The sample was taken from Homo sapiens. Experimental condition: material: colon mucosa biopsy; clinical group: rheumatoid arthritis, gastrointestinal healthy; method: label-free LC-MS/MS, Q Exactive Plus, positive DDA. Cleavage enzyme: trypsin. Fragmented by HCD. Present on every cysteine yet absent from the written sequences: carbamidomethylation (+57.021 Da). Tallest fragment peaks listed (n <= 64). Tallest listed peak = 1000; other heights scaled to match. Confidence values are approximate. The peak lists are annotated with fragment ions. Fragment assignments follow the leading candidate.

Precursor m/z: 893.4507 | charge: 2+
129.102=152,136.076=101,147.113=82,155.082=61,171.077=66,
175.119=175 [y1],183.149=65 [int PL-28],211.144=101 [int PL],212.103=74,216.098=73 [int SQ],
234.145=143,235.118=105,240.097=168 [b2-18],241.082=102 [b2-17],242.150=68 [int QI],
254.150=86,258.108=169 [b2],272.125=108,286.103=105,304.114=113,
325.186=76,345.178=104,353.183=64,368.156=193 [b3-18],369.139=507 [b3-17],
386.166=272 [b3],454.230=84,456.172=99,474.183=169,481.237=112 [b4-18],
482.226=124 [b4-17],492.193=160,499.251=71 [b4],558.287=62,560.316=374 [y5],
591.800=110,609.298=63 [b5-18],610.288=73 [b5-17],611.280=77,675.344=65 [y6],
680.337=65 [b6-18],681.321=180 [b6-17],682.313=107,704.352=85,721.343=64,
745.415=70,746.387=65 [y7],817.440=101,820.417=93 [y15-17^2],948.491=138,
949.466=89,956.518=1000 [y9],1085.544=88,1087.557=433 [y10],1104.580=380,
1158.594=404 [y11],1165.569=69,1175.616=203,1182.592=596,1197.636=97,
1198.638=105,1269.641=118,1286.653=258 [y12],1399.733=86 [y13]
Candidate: QEQIQAMPLADSQAVR selected as M+1
Confidence: 90%
Intensity explained: 54%
Backbone bonds with an ion: 10 of 15
Source protein: Plectin (PLEC, Q15149)
Taxon: Homo sapiens